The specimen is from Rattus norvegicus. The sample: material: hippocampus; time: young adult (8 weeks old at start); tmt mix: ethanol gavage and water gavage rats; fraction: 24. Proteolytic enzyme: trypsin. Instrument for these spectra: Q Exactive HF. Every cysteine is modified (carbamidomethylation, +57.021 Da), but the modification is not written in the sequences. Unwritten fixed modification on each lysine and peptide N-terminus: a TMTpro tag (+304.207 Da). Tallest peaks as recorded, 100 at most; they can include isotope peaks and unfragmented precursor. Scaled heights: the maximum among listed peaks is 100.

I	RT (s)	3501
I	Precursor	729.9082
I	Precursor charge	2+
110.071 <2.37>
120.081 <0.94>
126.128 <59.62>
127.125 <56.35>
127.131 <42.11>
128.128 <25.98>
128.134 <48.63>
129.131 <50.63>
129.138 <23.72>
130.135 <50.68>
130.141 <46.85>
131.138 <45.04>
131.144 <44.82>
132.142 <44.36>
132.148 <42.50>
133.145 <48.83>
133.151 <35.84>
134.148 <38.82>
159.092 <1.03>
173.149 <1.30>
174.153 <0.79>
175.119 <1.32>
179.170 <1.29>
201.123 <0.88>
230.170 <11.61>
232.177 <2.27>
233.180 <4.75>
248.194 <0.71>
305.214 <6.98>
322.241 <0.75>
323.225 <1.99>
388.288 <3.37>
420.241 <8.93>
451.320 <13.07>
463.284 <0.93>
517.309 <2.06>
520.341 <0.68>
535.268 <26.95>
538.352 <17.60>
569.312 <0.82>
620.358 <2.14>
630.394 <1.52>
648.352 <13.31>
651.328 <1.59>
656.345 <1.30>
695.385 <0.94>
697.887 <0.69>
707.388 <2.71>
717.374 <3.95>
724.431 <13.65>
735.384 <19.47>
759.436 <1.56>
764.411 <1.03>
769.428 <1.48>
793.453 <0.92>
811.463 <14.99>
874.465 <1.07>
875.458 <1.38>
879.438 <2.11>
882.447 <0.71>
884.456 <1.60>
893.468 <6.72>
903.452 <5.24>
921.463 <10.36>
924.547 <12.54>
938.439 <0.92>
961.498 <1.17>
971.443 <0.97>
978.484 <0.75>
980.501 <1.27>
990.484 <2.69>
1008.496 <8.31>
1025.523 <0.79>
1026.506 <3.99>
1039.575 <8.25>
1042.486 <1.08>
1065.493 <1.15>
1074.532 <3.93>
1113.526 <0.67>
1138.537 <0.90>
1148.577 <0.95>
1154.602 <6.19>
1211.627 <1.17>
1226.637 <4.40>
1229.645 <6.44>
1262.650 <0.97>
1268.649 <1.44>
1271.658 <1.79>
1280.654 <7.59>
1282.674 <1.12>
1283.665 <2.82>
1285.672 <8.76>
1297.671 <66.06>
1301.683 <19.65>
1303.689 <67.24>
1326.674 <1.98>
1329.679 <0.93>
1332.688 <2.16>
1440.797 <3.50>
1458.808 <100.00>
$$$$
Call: DDLSWSK - secure, 99%
Modifications: only the fixed ones
Chemical formula: C53[13C]14H105N11[15N]4O20
Precursor error: +0.5 ppm
Intensity explained: 78%
Protein: Gamma-aminobutyric acid type B receptor subunit 1 (Gabbr1, Q9Z0U4)
Organism: Rattus norvegicus
Stretches of unproven order: none
Assigned peaks: 451.320 -> y1, 538.352 -> y2, 724.431 -> y3, 811.463 -> y4, 924.547 -> y5, 1039.575 -> y6, 420.241 -> b1, 535.268 -> b2, 648.352 -> b3, 735.384 -> b4, 921.463 -> b5, 1008.496 -> b6, 520.341 -> y2-H2O, 793.453 -> y4-H2O, 717.374 -> b4-H2O, 903.452 -> b5-H2O, 990.484 -> b6-H2O, 620.358 -> a3, 707.388 -> a4, 893.468 -> a5, 980.501 -> a6, 1458.808 -> parent, 159.092 -> Imm-W, 305.214 -> intact tag, 126.128 -> reporter, 127.125 -> reporter, 127.131 -> reporter, 128.128 -> reporter, 128.134 -> reporter, 129.131 -> reporter, 129.138 -> reporter, 130.135 -> reporter, 130.141 -> reporter, 131.138 -> reporter, 131.144 -> reporter, 132.142 -> reporter, 132.148 -> reporter, 133.145 -> reporter, 133.151 -> reporter, 134.148 -> reporter